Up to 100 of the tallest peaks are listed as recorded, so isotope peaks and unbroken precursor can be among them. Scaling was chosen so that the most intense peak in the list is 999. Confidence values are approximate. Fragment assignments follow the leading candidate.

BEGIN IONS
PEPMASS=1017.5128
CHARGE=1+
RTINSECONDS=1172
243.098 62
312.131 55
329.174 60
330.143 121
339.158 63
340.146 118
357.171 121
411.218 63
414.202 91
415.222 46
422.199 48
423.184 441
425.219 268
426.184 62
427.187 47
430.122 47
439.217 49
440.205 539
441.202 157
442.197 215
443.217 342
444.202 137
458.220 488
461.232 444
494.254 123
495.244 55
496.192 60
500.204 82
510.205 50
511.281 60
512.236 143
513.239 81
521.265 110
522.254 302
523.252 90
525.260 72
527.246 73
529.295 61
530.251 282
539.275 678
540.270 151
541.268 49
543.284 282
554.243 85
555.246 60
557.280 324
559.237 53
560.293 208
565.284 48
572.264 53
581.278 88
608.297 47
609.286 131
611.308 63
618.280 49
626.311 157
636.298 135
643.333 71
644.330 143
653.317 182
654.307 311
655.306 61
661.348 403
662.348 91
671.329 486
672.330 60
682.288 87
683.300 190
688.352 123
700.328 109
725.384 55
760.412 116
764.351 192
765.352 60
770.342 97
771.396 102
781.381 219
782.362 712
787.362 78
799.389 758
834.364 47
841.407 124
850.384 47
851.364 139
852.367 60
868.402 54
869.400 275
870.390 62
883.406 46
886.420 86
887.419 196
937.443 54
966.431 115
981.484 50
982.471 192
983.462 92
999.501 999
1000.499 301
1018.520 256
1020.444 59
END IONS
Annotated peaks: [(461.232, "y4+"), (560.293, "y5+"), (661.348, "y6+"), (760.412, "y7+"), (357.171, "b3+"), (458.220, "b4+"), (557.280, "b5+"), (671.329, "b6+"), (799.389, "b7+"), (886.420, "b8+"), (443.217, "y4-H2O+"), (444.202, "y4-NH3+"), (643.333, "y6-H2O+"), (644.330, "y6-NH3+"), (440.205, "b4-H2O+"), (441.202, "b4-NH3+"), (539.275, "b5-H2O+"), (540.270, "b5-NH3+"), (653.317, "b6-H2O+"), (654.307, "b6-NH3+"), (781.381, "b7-H2O+"), (782.362, "b7-NH3+"), (868.402, "b8-H2O+"), (869.400, "b8-NH3+"), (329.174, "a3+"), (529.295, "a5+"), (771.396, "a7+"), (999.501, "p-H2O+"), (312.131, "NQS-H2O internal"), (330.143, "NQS internal"), (541.268, "b5-NH3+ isotope"), (655.306, "b6-NH3+ isotope"), (662.348, "y6+ isotope"), (672.330, "b6+ isotope"), (870.390, "b8-NH3+ isotope"), (1000.499, "p-H2O+ isotope")]
Best hit: QEVTVNQSL
How sure: 99%
Runners-up: none
Modified residues: none | Elemental formula: C42H72N12O17 | Calculated mass: 1016.5138 Da | Precursor error: -8.2 ppm | Backbone bonds with an ion: 7 of 8 | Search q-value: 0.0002 | Order taken from the database: Q1-E2

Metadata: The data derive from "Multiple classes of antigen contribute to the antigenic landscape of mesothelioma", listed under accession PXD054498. Species: Homo sapiens. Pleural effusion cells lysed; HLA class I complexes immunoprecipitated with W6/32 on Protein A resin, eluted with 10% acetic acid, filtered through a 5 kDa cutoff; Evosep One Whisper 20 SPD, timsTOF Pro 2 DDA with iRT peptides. The sample: material: pleural effusion cells; clinical group: epithelioid malignant pleural mesothelioma; extract: HLA class I peptides (W6/32 immunoprecipitation). Enzyme field: none; sample not digested. Instrument | Bruker Daltonics timsTOF series.